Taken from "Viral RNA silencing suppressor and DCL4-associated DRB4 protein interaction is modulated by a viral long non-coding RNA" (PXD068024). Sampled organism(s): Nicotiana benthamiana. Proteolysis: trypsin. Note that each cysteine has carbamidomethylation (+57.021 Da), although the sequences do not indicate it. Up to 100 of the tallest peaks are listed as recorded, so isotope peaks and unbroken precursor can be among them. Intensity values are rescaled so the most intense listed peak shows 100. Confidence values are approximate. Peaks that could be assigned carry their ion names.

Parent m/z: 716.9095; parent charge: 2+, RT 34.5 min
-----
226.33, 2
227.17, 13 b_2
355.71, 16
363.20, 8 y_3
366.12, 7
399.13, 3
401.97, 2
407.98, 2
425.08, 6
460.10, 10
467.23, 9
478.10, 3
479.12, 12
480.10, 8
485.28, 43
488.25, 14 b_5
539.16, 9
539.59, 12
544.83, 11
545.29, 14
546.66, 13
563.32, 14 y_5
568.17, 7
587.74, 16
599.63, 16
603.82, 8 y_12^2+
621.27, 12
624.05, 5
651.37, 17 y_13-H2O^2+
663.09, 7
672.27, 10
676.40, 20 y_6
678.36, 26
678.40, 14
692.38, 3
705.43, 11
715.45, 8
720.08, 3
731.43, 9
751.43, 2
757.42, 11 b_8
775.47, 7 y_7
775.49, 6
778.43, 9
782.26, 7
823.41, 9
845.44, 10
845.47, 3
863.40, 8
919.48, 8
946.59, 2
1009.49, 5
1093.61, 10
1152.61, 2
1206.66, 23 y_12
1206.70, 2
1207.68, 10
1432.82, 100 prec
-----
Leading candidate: ILGGM[Oxidation]GIVILSTSR, 0.90
Formula: C62H113N17O19S; Mass error: -5.2 ppm; Matched intensity: 36%; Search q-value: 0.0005; From protein: Small ribosomal subunit protein uS8c (rps8, Q3C1M0); Protein positions: 99-112; Stretches of unproven order: G3-M5, G6-I7, L10-S11, T12-R14